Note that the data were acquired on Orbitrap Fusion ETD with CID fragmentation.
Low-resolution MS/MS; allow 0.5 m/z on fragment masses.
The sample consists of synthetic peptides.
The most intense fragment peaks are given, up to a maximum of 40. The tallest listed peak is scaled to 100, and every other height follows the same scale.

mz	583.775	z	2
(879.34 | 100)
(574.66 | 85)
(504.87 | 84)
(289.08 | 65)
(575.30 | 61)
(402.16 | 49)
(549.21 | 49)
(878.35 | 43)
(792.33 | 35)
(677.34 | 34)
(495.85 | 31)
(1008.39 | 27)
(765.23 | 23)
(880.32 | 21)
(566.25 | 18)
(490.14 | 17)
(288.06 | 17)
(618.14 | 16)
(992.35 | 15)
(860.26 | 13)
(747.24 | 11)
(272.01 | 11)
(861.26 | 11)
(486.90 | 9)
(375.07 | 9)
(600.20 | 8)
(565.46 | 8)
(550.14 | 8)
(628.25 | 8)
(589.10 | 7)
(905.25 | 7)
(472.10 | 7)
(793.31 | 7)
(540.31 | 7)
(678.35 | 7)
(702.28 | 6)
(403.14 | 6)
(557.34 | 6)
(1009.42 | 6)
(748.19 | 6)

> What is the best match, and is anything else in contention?
SAESDQFINR
Probability: 99%
Other candidates: none

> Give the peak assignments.
* 272.01 = y2-NH3
* 288.06 = b3
* 289.08 = y2
* 375.07 = b4
* 402.16 = y3
* 403.14 = y3 isotope
* 472.10 = b5-H2O
* 490.14 = b5
* 504.87 = y8^2+
* 540.31 = y9^2+
* 549.21 = y4
* 550.14 = y4 isotope
* 574.66 = precursor-H2O^2+
* 600.20 = b6-H2O
* 618.14 = b6
* 677.34 = y5
* 678.35 = y5 isotope
* 747.24 = b7-H2O
* 765.23 = b7
* 792.33 = y6
* 793.31 = y6 isotope
* 860.26 = b8-H2O
* 878.35 = b8
* 879.34 = y7
* 880.32 = y7 isotope
* 992.35 = b9
* 1008.39 = y8
* 1009.42 = y8 isotope